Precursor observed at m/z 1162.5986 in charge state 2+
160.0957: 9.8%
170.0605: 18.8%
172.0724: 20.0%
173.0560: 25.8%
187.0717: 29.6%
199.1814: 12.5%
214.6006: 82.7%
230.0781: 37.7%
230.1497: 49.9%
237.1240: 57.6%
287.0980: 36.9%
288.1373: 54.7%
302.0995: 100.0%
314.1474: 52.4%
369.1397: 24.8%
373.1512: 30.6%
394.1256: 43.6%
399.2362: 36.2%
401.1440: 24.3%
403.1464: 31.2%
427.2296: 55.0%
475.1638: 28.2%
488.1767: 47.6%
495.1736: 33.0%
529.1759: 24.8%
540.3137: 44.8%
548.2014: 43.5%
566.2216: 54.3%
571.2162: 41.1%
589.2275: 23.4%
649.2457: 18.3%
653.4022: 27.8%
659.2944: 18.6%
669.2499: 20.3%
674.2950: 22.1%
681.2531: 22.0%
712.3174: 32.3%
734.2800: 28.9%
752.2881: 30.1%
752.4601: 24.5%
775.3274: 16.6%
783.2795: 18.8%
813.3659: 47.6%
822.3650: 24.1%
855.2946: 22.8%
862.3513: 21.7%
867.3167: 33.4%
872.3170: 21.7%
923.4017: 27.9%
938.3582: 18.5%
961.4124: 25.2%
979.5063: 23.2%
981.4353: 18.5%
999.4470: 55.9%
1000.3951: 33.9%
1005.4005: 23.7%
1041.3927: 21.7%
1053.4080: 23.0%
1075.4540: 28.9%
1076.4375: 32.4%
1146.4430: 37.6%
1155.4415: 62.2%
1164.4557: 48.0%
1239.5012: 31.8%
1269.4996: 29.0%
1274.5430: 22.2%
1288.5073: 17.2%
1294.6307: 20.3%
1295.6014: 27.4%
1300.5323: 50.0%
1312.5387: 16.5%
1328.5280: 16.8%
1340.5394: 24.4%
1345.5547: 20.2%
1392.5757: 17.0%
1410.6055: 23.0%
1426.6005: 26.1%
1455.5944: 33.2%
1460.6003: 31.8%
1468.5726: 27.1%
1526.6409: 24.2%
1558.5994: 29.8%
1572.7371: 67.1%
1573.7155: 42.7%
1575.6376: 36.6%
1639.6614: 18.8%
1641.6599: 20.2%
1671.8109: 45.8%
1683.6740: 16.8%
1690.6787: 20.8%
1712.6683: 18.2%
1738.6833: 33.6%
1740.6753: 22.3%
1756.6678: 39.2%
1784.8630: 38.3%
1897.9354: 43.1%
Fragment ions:
979.5063,y_8
1294.6307,y_11 +VTD
1572.7371,y_13 +YD
1671.8109,y_14 +V
1784.8630,y_15 +I
1897.9354,y_16 +I
314.1474,b_4
427.2296,b_5 +I
540.3137,b_6 +I
653.4022,b_7 +I
752.4601,b_8 +V
399.2362,a_5
Match: GAQGIIIVYDVTDRDSFNNVK [probable, 90%]
PTMs: none; Chemical formula: C102H162N28O34; Theoretical neutral mass: 2323.1808 Da; Matched intensity: 16%; Backbone bonds with an ion: 7 of 20; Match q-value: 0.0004; Source protein: Ras-related protein Rab-1B (PF3D7_0512600, A0A5K1K8H7); Position in protein: 80-100; Order not shown by the fragments: G1-G4, Y9-D10, V11-D13, R14-K21

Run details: This sample is of Plasmodium falciparum 3D7 origin. Proteolytic enzyme: trypsin. Fragmentation by HCD; spectra measured on Q Exactive HF-X.